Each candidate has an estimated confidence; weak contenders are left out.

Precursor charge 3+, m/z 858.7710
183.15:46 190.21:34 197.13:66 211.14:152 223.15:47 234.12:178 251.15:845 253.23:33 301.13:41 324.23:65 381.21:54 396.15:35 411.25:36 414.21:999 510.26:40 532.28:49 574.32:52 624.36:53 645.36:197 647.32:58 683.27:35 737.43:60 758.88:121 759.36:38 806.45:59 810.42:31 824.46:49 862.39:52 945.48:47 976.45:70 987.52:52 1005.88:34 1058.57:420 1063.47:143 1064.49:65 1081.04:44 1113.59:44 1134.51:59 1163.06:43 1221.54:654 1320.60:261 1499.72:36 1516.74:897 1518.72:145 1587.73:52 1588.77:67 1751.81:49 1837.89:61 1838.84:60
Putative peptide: IHYPLISYAPVVSASNSQHESFK - high, 99%
Mods: none
Formula: C118H176N30O35
Calculated mass: 2573.2914 Da
Share of listed intensity explained: 84%
Protein's organism: Verticillium dahliae
Order taken from the database: I1-H2, P4-L5, P10-V11, S17-Q18, S21-K23
What each peak is:
* 381.21 = y3
* 510.26 = y4
* 647.32 = y5
* 862.39 = y7
* 976.45 = y8
* 1063.47 = y9
* 1134.51 = y10
* 1221.54 = y11
* 1320.60 = y12
* 1516.74 = y14
* 758.88 = y14++
* 1837.89 = y17
* 1081.04 = y20++
* 251.15 = b2
* 414.21 = b3
* 624.36 = b5
* 737.43 = b6
* 824.46 = b7
* 987.52 = b8
* 1058.57 = b9
* 1499.72 = y14-NH3
* 806.45 = b7-H2O
* 223.15 = a2
* 183.15 = internal PL-CO
* 197.13 = internal PV
* 211.14 = internal PL
* 301.13 = internal HY
* 324.23 = internal PLI
* 574.32 = internal PLISY
* 645.36 = internal PLISYA

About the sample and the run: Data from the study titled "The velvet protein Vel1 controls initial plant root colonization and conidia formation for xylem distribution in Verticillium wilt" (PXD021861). Sample origin: Verticillium dahliae JR2. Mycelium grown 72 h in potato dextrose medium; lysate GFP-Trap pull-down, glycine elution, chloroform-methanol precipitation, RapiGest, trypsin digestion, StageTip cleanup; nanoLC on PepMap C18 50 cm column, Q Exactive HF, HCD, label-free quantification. The sample: strain: JR2; material: mycelium; medium: potato dextrose medium; time: 72 h growth; extract: GFP-Trap affinity pull-down. The peptides result from digestion with trypsin. Tandem mass spectra were obtained on Q Exactive HF. Charge deconvolution was applied to those fragments whose charge was readable.